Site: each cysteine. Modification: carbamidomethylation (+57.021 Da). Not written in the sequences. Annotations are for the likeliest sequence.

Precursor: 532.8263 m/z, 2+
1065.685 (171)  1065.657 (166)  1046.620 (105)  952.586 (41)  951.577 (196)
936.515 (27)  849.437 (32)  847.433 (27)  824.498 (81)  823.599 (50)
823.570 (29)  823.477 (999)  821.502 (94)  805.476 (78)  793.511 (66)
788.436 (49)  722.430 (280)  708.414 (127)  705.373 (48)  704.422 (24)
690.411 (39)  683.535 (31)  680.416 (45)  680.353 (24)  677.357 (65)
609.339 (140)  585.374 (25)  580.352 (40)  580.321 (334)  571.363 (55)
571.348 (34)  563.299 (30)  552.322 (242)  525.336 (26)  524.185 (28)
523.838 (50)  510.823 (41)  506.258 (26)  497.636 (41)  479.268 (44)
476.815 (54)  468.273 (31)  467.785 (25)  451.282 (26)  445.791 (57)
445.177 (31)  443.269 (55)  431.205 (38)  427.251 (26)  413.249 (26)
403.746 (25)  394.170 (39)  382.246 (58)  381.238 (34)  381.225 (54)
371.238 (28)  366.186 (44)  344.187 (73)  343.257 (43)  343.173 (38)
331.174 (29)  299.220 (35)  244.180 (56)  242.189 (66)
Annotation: 381.225 [y3], 609.339 [y5], 722.430 [y6], 823.477 [y7], 951.577 [y8], 242.189 [b2], 585.374 [b5], 821.502 [b7], 704.422 [y6-H2O], 805.476 [y7-H2O], 467.785 [y8-NH3^2], 344.187 [TLE internal], 479.268 [LEVH internal], 952.586 [y8 iso1]
Proposed peptide: IKTLEVHPK (99%)
Elemental formula: C49H85N13O13
Mass error: -0.9 ppm
Backbone bonds with an ion: 7 of 8
Order not shown by the fragments: P8-K9

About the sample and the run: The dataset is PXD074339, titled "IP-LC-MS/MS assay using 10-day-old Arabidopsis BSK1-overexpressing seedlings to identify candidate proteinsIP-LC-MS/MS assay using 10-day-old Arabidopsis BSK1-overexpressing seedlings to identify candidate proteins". Species of origin: Arabidopsis thaliana. Cleaved with trypsin. Note that the data were acquired on timsTOF Pro with CID fragmentation.